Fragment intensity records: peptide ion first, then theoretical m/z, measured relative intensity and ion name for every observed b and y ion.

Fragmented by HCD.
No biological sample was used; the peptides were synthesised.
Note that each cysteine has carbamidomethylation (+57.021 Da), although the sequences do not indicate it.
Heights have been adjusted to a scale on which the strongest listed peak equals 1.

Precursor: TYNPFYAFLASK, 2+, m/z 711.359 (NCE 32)
147.113;0.061 = y1, 234.145;0.182 = y2,
265.118;0.740 = b2, 305.182;0.196 = y3,
379.161;0.146 = b3, 418.266;0.211 = y4,
476.214;0.017 = b4, 522.282;0.317 = y9 2+,
565.334;0.250 = y5, 579.303;0.079 = y10 2+,
636.372;0.439 = y6, 799.435;0.505 = y7,
946.503;0.265 = y8, 1043.556;1.000 = y9,
1157.599;0.329 = y10

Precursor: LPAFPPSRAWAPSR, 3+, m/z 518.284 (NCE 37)
175.119;0.096 = y1, 211.144;0.084 = b2,
282.181;0.054 = b3, 359.204;0.035 = y3,
422.233;0.007 = y7 2+, 429.250;0.005 = b4,
430.241;0.029 = y4, 465.749;0.007 = y8 2+,
514.275;0.177 = y9 2+, 562.802;1.000 = y10 2+,
616.320;0.018 = y5, 636.336;0.462 = y11 2+,
671.854;0.590 = y12 2+, 687.357;0.045 = y6,
720.381;0.218 = y13 2+, 1124.596;0.008 = y10

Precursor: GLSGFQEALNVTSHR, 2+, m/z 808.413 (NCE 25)
171.113;0.086 = b2, 175.119;0.145 = y1,
258.145;0.084 = b3, 312.178;0.139 = y2,
399.210;0.322 = y3, 462.235;0.171 = b5,
500.258;0.552 = y4, 577.799;0.122 = y10 2+,
590.293;0.111 = b6, 599.326;0.203 = y5,
651.333;0.188 = y11 2+, 679.844;0.394 = y12 2+,
713.369;0.592 = y6, 719.336;0.109 = b7,
723.360;1.000 = y13 2+, 779.902;0.066 = y14 2+,
790.373;0.246 = b8, 826.453;0.462 = y7,
897.490;0.741 = y8, 903.457;0.094 = b9,
1017.500;0.032 = b10, 1026.533;0.709 = y9,
1116.568;0.100 = b11, 1154.591;0.553 = y10,
1217.616;0.034 = b12, 1301.660;0.100 = y11,
1358.681;0.074 = y12, 1441.707;0.031 = b14,
1445.713;0.095 = y13

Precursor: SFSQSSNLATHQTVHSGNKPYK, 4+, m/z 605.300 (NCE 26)
147.113;0.016 = y1, 235.108;0.196 = b2,
322.140;0.023 = b3, 407.229;0.013 = y3,
465.743;0.016 = y8 2+, 627.990;0.071 = y17 3+,
657.001;0.328 = y18 3+, 698.360;0.026 = y12 2+,
699.687;0.086 = y19 3+, 728.698;1.000 = y20 3+,
748.884;0.051 = y13 2+, 777.721;0.020 = y21 3+,
784.402;0.104 = y14 2+, 984.998;0.176 = y18 2+

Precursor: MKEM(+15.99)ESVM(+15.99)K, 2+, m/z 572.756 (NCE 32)
147.113;1.000 = y1, 260.143;0.211 = b2,
294.148;0.206 = y2, 389.185;0.153 = b3,
480.249;0.361 = y4, 507.236;0.607 = y8 2+,
851.364;0.177 = b7, 885.369;0.625 = y7

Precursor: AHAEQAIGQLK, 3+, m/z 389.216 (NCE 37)
147.113;0.268 = y1, 205.095;0.009 = b4 2+,
209.103;1.000 = b2, 260.197;0.423 = y2,
269.124;0.015 = b5 2+, 280.140;0.523 = b3,
388.255;0.028 = y3, 409.183;0.313 = b4,
445.277;0.695 = y4, 537.242;0.241 = b5,
558.361;0.163 = y5, 608.279;0.105 = b6,
629.398;0.035 = y6